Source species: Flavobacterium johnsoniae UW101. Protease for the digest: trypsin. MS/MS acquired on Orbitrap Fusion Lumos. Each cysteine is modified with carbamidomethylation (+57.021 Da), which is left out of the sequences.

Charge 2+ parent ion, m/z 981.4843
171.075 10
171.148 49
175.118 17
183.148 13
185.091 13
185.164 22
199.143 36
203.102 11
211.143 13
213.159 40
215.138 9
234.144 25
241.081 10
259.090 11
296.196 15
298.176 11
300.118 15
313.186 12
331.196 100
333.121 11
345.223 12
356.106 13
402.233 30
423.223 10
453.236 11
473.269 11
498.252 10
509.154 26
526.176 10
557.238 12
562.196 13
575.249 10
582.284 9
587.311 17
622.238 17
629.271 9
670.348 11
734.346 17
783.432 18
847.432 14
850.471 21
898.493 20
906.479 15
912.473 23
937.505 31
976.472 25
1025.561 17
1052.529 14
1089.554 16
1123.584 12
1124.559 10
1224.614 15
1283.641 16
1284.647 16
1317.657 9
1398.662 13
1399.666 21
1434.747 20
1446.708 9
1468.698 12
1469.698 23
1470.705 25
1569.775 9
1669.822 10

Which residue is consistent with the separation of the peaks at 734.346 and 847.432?
The match is leucine or isoleucine (L/I): gap 113.086, residue mass 113.084.

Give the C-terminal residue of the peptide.
Lysine, symbol K.

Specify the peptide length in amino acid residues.
18 residues.

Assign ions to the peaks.
234.144 y_2 +SK | 331.196 y_3 +P | 402.233 y_4 +A | 473.269 y_5 +A | 587.311 y_6 +N | 734.346 y_7 +M[+15.9949] | 847.432 y_8 +L | 976.472 y_9 +E | 1089.554 y_10 +I | 1317.657 y_12 +DL | 1446.708 y_13 +E | 199.143 b_2 +VV | 313.186 y_3-H2O | 670.348 y_7-CH4SO | 783.432 y_8-CH4SO | 912.473 y_9-CH4SO | 1025.561 y_10-CH4SO | 498.252 b_5-H2O | 171.148 a_2 | 333.121 int(M[+15.9949]NA)

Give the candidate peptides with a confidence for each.
- VVSTEEDLIELM[+15.9949]NAAPSK	99%
Probable second peptide in the scan: IVLTTPLTADSPINEHLK (2+), giving 213.159 b_2 | 850.471 y_7 | 937.505 y_8 | 1052.529 y_9 | 1224.614 y_11 | 1434.747 y_13